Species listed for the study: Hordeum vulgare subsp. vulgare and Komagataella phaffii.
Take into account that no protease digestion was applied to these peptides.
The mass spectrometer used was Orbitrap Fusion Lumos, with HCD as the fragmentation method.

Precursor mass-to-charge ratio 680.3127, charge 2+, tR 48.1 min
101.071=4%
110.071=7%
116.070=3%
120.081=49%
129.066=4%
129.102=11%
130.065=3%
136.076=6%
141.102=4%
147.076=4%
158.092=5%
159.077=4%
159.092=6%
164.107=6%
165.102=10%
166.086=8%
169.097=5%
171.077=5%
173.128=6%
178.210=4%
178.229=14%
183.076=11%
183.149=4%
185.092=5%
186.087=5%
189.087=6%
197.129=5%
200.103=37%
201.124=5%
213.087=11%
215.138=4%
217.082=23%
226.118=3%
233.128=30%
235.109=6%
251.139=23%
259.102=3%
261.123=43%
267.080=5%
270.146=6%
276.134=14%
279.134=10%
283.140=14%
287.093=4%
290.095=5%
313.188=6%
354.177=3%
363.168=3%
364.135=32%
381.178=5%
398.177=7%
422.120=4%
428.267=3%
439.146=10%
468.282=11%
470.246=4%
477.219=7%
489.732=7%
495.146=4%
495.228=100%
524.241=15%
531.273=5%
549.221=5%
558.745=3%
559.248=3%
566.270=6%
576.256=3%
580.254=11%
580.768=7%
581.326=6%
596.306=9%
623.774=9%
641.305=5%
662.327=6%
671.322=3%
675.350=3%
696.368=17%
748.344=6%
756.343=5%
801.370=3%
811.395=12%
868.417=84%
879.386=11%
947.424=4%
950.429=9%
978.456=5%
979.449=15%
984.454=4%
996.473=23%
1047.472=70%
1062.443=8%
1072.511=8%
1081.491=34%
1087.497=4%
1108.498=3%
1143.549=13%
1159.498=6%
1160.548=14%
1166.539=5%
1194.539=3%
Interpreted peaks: 101.071 imm. Q | 120.081 imm. F | 166.086 y1 | 189.087 a2 | 217.082 b2 | 489.732 y9-H2O++ | 696.368 y6 | 811.395 y7 | 868.417 y8 | 978.456 y9-H2O | 979.449 y9-NH3 | 996.473 y9 | 1143.549 y10 | 1166.539 a11 | 1194.539 b11
Assignment: TDFQGDSRSSIF
Confidence: confident
Competing matches: -
Modifications: none | Theoretical neutral mass: 1358.6103 Da | Error: +0.4 ppm | Share of listed intensity explained: 24% | Cleavages seen: 6 of 11 | Order taken from the database: T1-D2, S7-I11